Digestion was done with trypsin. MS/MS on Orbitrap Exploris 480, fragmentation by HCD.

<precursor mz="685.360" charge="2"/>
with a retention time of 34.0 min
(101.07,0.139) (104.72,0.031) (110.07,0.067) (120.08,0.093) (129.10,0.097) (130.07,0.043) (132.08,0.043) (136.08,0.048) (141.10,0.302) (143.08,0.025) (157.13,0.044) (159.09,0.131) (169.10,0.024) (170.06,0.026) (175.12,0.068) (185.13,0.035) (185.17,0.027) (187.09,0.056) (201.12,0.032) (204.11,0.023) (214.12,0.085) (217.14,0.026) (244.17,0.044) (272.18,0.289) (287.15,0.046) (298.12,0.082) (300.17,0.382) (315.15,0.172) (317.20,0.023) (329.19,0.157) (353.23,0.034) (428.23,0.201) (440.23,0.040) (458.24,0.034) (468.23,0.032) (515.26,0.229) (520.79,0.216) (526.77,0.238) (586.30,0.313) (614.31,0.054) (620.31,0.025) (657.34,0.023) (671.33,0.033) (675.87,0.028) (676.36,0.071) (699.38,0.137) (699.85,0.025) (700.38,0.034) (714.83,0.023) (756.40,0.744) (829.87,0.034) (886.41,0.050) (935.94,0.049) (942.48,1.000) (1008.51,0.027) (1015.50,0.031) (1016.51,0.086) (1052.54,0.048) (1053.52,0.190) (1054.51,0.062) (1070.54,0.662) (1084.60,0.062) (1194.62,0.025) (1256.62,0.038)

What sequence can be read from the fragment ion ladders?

The precursor sits at m/z 685.360 with charge 2+, so the neutral mass is 1368.705 Da.

y series (read from the C-terminus; start 19.018, water plus a proton):
y1 175.12: +156.10 = R
y2 272.18: +97.06 = P
y3 329.19: +57.01 = G
y4 458.24: +129.05 = E
y5 515.26: +57.02 = G
y6 586.30: +71.04 = A
y7 699.38: +113.08 = L/I
y8 756.40: +57.02 = G
y9 942.48: +186.08 = W
y10 1070.54: +128.06 = Q
y11 1256.62: +186.08 = W
From: last y ion; to: whole peptide (MH+); difference: 113.09 = L/I

b ions: N-terminus first, starting mass one proton (1.007):
b2 300.17: +299.16 = perhaps L/I + W (order unknown)
b3 428.23: +128.06 = Q
b4 614.31: +186.08 = W
b5 671.33: +57.02 = G

The peptide IWQWGLAGEGPR is the match, with a theoretical mass of 1368.694 Da. The masses do not tell L from I, so that choice is not read from the ladders.

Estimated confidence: 99%
Peak annotations: {"175.12": "y1", "272.18": "y2", "329.19": "y3", "458.24": "y4", "515.26": "y5", "586.30": "y6", "699.38": "y7", "756.40": "y8", "942.48": "y9", "1070.54": "y10", "1256.62": "y11", "300.17": "b2", "428.23": "b3", "614.31": "b4", "671.33": "b5", "1052.54": "y10-H2O", "1053.52": "y10-NH3", "526.77": "y10-H2O 2+", "620.31": "y11-NH3 2+", "676.36": "parent-H2O 2+", "157.13": "int LA-CO", "185.13": "int LA", "287.15": "int WQ-CO", "315.15": "int WQ", "101.07": "imm. Q", "159.09": "imm. W"}